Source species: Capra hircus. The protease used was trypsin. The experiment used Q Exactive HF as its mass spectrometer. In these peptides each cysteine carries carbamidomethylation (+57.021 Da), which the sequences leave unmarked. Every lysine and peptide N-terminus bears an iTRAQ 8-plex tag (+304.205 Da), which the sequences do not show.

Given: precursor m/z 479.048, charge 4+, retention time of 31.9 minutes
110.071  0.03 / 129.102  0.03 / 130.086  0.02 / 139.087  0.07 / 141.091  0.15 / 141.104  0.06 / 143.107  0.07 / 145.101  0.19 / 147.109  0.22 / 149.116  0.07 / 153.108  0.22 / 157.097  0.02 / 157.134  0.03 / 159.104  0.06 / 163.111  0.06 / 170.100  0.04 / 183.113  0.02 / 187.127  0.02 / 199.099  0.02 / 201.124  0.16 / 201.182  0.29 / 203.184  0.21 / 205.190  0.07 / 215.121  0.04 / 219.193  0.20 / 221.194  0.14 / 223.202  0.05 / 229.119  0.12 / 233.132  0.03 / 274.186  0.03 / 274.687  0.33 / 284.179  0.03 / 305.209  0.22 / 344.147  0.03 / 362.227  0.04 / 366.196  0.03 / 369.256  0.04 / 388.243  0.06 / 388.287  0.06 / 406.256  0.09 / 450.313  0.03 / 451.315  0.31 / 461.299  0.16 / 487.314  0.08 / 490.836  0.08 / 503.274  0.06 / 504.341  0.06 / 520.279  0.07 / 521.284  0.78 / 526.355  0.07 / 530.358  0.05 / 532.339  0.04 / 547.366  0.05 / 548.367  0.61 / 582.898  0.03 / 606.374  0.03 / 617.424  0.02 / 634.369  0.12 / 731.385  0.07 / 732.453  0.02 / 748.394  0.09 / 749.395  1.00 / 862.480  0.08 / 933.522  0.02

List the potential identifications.
TDIDIAKPK (0.99)

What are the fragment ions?
229.119 → internal DI
274.687 → y_2 2+
305.209 → cleaved tag
406.256 → b_1
451.315 → y_1
490.836 → y_3 2+
503.274 → b_2-H2O
504.341 → internal AK
521.284 → b_2
526.355 → y_4 2+
530.358 → y_2-H2O
548.367 → y_2
582.898 → y_5 2+
606.374 → a_3
617.424 → internal IAK
634.369 → b_3
731.385 → b_4-H2O
732.453 → internal DIAK
749.395 → b_4
862.480 → b_5
933.522 → b_6

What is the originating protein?
AHNAK nucleoprotein (AHNAK, A0A452EQJ4), residues 830 to 838; it is shared, with other genes numbering 1.

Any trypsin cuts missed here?
None present.